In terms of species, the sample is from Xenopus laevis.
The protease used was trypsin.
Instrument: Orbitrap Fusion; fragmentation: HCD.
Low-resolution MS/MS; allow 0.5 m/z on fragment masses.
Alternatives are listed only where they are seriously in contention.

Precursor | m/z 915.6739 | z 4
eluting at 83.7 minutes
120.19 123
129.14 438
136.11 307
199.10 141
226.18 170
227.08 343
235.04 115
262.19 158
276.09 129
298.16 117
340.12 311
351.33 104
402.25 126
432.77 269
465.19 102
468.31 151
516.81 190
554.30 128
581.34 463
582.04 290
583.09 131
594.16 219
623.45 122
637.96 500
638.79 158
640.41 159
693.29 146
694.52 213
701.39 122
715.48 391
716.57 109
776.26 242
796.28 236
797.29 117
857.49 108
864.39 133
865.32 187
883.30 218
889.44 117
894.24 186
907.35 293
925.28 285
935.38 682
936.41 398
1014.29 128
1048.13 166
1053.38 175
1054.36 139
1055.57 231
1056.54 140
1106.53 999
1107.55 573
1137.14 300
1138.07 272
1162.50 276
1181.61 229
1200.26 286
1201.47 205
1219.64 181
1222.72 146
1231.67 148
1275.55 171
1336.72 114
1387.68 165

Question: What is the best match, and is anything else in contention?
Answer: RHPYFYAPELLYYANKYNGVFQECCQAEDK, almost certain

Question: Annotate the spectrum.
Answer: [(262.19, "y2"), (693.29, "y6"), (796.28, "y7"), (925.28, "y8"), (1053.38, "y9"), (1200.26, "y10"), (1055.57, "y18^2+"), (1137.14, "y19^2+"), (554.30, "b4"), (701.39, "b5"), (351.33, "b5^2+"), (864.39, "b6"), (432.77, "b6^2+"), (935.38, "b7"), (468.31, "b7^2+"), (516.81, "b8^2+"), (581.34, "b9^2+"), (637.96, "b10^2+"), (1387.68, "b11"), (694.52, "b11^2+"), (857.49, "b13^2+"), (276.09, "b2-18"), (129.14, "a1 or y1-18"), (907.35, "y8-18 or a7"), (120.19, "imm F"), (136.11, "imm Y"), (797.29, "y7 iso1"), (936.41, "b7 iso1"), (1054.36, "y9 iso1")]